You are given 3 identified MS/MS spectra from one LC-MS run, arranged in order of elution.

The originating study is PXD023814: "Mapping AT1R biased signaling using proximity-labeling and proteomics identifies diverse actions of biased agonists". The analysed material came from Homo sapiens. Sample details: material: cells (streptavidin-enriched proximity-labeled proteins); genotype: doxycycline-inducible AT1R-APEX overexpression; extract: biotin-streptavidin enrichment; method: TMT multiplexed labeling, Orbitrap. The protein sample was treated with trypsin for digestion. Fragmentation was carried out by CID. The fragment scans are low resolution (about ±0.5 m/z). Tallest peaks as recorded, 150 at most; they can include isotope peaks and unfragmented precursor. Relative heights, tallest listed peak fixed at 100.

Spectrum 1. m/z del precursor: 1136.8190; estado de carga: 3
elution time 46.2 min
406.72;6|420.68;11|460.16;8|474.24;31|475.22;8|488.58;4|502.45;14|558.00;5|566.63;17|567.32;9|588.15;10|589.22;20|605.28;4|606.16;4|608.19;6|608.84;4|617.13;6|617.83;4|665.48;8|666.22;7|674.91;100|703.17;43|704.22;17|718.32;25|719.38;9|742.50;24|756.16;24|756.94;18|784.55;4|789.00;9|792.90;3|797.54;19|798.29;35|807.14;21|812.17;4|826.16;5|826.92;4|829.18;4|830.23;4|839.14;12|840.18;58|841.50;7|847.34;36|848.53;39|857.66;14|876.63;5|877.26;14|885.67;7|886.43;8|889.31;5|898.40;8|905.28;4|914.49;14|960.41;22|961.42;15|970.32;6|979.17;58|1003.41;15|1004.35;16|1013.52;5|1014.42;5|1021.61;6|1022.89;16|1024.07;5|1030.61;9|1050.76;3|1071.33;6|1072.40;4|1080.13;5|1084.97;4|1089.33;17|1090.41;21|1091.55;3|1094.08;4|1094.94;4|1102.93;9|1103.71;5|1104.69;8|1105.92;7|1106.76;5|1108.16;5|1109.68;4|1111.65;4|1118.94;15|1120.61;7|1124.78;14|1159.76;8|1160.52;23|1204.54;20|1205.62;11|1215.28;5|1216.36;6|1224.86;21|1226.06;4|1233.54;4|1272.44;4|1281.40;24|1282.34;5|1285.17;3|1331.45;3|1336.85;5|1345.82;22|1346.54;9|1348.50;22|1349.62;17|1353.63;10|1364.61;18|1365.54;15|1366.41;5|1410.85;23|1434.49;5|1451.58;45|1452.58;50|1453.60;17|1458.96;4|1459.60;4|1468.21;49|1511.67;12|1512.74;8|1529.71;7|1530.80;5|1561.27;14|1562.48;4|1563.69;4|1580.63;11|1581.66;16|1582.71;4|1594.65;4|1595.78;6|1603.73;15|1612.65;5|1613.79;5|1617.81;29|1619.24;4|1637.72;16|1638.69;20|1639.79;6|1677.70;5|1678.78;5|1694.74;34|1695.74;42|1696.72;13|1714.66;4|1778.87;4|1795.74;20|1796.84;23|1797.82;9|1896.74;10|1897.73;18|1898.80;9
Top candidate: (+229.16)-TEQDHYETDYTTGGESC(+57.02)DELEEDWIR selected as M+1
Est. probability: 0.98
Competing matches: none found
Mods: a TMT 6/10/11-plex tag on the N-terminus and carbamidomethylation on C17; Molecular formula: C140[13C]4H208N35[15N]O58S; Bonds covered: 22 of 25; Protein match: Occludin (OCLN, Q16625); Taxon: Homo sapiens
What each peak is:
420.68 → b5++
460.16 → b2
474.24 → y3
475.22 → y3 13C
502.45 → b6++
566.63 → b7++
588.15 → b3
589.22 → y4
674.91 → b9++
703.17 → b4
704.22 → b4 13C
718.32 → y5
719.38 → y5 13C
840.18 → b5
847.34 → y6
898.40 → y15++
914.49 → b14++
960.41 → y7
961.42 → y7 13C
979.17 → b15++
1003.41 → b6
1022.89 → b16++
1030.61 → y17++
1089.33 → y8
1102.93 → b17++
1204.54 → y9
1205.62 → y9 13C
1224.86 → b19++
1233.54 → b8
1281.40 → b20++
1345.82 → b21++
1346.54 → y10-H2O
1348.50 → b9
1349.62 → b9 13C
1364.61 → y10
1365.54 → y10 13C
1410.85 → y23++
1434.49 → y11-NH3
1451.58 → y11
1452.58 → y11 13C
1511.67 → b10
1512.74 → b10 13C
1580.63 → y12
1594.65 → b11-H2O
1612.65 → b11
1613.79 → b11 13C
1637.72 → y13
1638.69 → y13 13C
1694.74 → y14
1695.74 → b12-H2O
1696.72 → b12-H2O 13C
1795.74 → y15
1796.84 → y15 13C
1896.74 → y16

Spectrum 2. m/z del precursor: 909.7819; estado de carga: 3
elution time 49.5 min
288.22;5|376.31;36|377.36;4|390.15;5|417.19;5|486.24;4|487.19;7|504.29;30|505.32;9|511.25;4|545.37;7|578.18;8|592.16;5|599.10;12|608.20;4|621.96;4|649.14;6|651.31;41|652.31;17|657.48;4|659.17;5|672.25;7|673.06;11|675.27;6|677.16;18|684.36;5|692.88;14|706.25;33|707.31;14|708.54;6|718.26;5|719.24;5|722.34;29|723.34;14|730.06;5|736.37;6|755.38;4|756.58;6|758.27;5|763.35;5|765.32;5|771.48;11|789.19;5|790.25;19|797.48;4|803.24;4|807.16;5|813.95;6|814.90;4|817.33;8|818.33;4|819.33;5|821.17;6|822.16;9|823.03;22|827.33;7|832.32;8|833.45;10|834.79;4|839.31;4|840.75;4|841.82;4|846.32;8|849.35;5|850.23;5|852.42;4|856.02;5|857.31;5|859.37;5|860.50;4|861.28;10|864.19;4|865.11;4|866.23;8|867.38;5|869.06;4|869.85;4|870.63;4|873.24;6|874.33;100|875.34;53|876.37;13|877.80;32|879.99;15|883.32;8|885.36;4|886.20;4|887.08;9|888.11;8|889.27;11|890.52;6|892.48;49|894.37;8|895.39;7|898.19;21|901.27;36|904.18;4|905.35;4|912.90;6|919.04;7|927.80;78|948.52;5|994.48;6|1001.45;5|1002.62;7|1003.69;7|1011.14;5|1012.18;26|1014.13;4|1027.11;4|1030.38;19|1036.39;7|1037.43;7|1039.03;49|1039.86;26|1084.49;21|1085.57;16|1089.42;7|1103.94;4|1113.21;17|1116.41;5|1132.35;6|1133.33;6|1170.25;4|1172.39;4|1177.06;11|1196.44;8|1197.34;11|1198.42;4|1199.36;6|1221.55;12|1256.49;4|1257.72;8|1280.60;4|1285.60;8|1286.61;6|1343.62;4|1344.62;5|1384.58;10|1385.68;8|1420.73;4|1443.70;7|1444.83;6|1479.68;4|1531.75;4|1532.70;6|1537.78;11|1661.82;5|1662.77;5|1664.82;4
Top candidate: (+229.16)-TC(+57.02)TNPAPLN(+0.98)GGAFC(+57.02)EGQAFQK(+229.16)
Est. probability: 0.90
Competing matches: none found
Mods: a TMT 6/10/11-plex tag on the N-terminus, carbamidomethylation on C2, deamidation on N9, carbamidomethylation on C14 and a TMT 6/10/11-plex tag on K21; Molecular formula: C112[13C]8H185N29[15N]2O37S2; Mass error: +1.5 ppm; Bonds covered: 13 of 20; Protein match: Netrin receptor UNC5B (UNC5B, Q8IZJ1); Taxon: Homo sapiens
What each peak is:
376.31 → y1
377.36 → y1 13C
487.19 → y2-NH3
504.29 → y2
505.32 → y2 13C
592.16 → b3
651.31 → y3
652.31 → y3 13C
692.88 → b12++
706.25 → b4
707.31 → b4 13C
722.34 → y4
723.34 → y4 13C
736.37 → y11++
803.24 → b5
822.16 → y13++
832.32 → y5-H2O
833.45 → y5-NH3
846.32 → b14++ or a6
857.31 → b6-NH3
874.33 → b6
875.34 → b6 13C
927.80 → y15++
1030.38 → b18-H2O++ or b18-NH3++
1036.39 → y7
1039.03 → b18++
1084.49 → b8
1085.57 → b8 13C
1196.44 → y8
1256.49 → b10
1343.62 → y9
1384.58 → b12
1385.68 → b12 13C
1531.75 → b13

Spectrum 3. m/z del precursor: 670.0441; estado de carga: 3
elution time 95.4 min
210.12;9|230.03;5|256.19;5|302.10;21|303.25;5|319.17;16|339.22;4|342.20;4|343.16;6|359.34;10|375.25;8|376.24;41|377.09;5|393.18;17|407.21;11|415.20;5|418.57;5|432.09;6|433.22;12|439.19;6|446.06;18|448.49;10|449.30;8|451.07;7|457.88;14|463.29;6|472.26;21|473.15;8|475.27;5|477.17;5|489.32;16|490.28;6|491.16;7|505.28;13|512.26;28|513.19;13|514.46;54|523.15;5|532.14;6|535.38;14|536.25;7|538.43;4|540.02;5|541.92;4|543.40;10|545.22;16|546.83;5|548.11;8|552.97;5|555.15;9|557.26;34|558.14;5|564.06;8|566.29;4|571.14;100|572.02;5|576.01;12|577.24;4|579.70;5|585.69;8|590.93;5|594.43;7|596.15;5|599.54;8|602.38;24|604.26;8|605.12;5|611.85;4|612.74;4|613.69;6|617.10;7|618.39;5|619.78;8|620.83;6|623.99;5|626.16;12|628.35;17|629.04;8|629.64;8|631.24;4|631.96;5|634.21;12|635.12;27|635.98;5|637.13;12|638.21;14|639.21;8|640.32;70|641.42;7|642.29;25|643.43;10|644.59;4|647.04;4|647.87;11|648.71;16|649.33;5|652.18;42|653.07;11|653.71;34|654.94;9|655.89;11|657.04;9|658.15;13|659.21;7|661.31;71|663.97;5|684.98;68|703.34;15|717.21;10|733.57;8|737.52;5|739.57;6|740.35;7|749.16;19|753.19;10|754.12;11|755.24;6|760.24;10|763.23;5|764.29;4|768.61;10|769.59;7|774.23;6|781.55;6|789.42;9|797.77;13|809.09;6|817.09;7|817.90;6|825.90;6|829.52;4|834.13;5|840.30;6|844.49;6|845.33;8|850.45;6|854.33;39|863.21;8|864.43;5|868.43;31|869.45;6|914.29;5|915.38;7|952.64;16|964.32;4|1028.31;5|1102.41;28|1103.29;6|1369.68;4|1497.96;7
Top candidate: (+229.16)-YPPPTELLDLQPLPVS
Est. probability: 0.90
Competing matches: none found
Mods: a TMT 6/10/11-plex tag on the N-terminus; Molecular formula: C92[13C]4H151N18[15N]O27; Mass error: -1.3 ppm; Bonds covered: 9 of 15; Protein match: U5 small nuclear ribonucleoprotein 200 kDa helicase (SNRNP200, O75643); Taxon: Homo sapiens
What each peak is:
302.10 → y3
393.18 → b1
415.20 → y4
457.88 → b6++
472.26 → b2-H2O
473.15 → b2-H2O 13C
512.26 → y5
513.19 → y5 13C
514.46 → b7++
571.14 → b8++
628.35 → b9++
640.32 → y6
641.42 → y6 13C
684.98 → b10++
749.16 → b11++
854.33 → b13++
868.43 → y8
869.45 → y8 13C